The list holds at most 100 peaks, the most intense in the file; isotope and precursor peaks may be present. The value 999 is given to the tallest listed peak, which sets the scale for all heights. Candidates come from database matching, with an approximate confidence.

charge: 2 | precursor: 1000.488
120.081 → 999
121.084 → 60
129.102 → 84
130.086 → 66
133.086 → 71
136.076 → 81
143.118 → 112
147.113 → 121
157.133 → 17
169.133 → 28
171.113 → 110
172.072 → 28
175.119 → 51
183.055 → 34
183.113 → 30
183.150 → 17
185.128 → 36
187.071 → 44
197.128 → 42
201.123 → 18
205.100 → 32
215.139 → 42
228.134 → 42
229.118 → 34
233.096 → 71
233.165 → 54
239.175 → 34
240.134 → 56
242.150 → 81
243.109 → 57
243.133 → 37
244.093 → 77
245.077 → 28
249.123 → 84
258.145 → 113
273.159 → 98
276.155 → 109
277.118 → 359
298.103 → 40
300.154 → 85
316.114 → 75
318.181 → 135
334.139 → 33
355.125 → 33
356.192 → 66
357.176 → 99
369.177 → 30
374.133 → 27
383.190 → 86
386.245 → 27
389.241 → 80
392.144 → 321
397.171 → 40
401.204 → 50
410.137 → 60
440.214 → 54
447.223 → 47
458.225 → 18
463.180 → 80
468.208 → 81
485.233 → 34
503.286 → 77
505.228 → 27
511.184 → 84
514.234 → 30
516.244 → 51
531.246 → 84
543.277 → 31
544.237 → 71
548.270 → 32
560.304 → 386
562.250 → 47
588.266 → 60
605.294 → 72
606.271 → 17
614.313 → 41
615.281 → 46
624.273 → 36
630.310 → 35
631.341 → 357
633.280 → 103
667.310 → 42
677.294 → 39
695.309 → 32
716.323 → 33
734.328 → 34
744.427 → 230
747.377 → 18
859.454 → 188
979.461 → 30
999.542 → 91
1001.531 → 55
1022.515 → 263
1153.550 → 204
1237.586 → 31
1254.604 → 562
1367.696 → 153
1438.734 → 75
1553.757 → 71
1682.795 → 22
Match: GLFEDAITMYDIAGNLEK (confidence 99%)
Modified residues: none
Monoisotopic mass: 1998.9608 Da
Share of listed intensity explained: 79%
Precursor neutral mass: 1998.961 Da
Residues the ladder does not order: G1-L2
Fragment matches:
147.11: y1
276.16: y2
389.24: y3
503.29: y4
560.30: y5
631.34: y6
744.43: y7
859.45: y8
1022.52: y9
1153.55: y10
1254.60: y11
1367.70: y12
1438.73: y13
1553.76: y14
1682.80: y15
171.11: b2
318.18: b3
447.22: b4
562.25: b5
129.10: y1-H2O
130.09: y1-NH3
258.15: y2-H2O
543.28: y5-NH3
614.31: y6-NH3
1237.59: y11-NH3
544.24: b5-H2O
615.28: b6-H2O
143.12: a2
157.13: AI-CO internal
172.07: GN internal
185.13: AI internal
187.07: DA internal
197.13: IT-H2O internal
201.12: DI-CO internal
205.10: TM-CO internal
215.14: IT internal
228.13: NL internal
229.12: DI internal
233.10: TM internal
242.15: IAG internal
243.11: AGN internal
243.13: LE internal
245.08: ED internal
249.12: FE-CO internal
277.12: FE internal
298.10: EDA-H2O internal
300.15: DAI internal
316.11: EDA internal
356.19: IAGN internal
357.18: NLE internal
374.13: FED-H2O internal
392.14: FED internal
401.20: DAIT internal
410.14: MYD internal
463.18: FEDA internal
505.23: LFED internal
511.18: TMYD internal
120.08: immonium F
136.08: immonium Y
121.08: immonium F M+1

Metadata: Organisms in this study: Spodoptera frugiperda and Trichoplusia ni. Proteolytic enzyme: trypsin. The software merged each recognised isotope cluster into one peak at charge 1.